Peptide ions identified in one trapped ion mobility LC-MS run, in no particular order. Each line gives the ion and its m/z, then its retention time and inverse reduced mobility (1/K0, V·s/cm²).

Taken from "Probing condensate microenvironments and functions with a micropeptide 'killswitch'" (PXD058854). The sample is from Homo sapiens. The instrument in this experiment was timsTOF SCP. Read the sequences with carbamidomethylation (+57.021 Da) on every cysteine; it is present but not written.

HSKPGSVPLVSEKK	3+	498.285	13.0	0.825
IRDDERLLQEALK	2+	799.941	31.8	1.072
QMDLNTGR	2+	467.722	15.6	0.805
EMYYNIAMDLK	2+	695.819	42.8	0.998
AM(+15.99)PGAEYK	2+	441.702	11.4	0.766
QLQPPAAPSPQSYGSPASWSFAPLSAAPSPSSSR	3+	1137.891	49.9	1.097
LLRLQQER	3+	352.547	17.9	0.691
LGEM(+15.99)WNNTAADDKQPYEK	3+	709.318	22.5	0.923
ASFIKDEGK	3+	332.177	13.9	0.688
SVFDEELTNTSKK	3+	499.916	26.3	0.780
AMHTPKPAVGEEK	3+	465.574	13.1	0.820
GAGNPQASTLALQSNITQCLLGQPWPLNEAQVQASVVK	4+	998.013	60.8	1.173
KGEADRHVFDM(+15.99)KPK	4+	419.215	11.4	0.727
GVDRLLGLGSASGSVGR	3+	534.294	34.8	0.853
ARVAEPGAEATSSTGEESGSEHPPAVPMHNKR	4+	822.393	17.5	0.991
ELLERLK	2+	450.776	22.3	0.809
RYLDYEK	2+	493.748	15.2	0.848
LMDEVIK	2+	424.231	25.9	0.771
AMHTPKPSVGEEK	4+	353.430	13.1	0.661
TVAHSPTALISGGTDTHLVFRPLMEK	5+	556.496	42.1	0.883
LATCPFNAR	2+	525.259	23.2	0.815
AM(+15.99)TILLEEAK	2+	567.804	37.9	0.895
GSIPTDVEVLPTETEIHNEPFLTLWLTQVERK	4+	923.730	60.7	1.111
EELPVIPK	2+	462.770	31.3	0.892
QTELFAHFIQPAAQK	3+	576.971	39.8	0.849
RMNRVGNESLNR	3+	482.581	11.8	0.778
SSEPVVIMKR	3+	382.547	20.5	0.715
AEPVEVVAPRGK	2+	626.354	19.2	0.972
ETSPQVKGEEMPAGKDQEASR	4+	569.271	14.4	0.850
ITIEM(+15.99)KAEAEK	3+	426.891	22.2	0.738
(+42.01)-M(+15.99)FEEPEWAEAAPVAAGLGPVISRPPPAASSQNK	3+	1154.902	54.2	1.105
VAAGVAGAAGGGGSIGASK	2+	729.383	18.8	0.989
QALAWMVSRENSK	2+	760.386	30.1	1.031
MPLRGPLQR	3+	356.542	22.4	0.681
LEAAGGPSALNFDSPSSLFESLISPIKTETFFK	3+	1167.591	63.4	1.138
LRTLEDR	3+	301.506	12.8	0.652
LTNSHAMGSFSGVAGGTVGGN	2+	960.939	30.2	1.133
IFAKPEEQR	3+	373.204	13.8	0.739
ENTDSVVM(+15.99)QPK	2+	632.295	14.5	0.925
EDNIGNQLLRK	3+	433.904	24.3	0.734
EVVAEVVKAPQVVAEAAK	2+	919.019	37.9	1.181
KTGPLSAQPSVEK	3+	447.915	16.3	0.760
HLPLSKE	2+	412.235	14.6	0.759
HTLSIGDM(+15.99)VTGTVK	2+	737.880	37.1	1.001
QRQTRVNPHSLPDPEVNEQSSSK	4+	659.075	18.1	0.854
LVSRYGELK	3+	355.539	17.2	0.698
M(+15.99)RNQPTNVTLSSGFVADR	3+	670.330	29.2	0.827
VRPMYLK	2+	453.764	17.9	0.832
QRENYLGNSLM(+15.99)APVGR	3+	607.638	28.5	0.829
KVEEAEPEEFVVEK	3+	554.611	27.4	0.824
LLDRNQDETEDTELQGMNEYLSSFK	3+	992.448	46.9	1.016
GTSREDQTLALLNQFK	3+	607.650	42.5	0.888
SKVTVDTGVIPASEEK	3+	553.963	24.7	0.781
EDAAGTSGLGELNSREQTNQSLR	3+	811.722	25.7	0.921
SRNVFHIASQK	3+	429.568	16.7	0.761
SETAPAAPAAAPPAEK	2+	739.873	18.1	0.964
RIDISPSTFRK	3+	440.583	24.1	0.754
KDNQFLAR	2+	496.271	15.4	0.827
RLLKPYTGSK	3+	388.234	13.3	0.743
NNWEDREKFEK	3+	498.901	16.0	0.754
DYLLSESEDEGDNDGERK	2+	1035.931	23.7	1.209
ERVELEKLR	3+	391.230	18.0	0.710
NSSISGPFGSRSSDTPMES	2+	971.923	30.3	1.119
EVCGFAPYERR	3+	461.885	22.5	0.763
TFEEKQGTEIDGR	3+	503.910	15.5	0.724
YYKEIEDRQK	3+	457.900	11.8	0.738
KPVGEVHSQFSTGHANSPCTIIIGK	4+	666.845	27.6	0.945
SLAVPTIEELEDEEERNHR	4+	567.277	40.8	0.808
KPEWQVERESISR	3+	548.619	20.6	0.817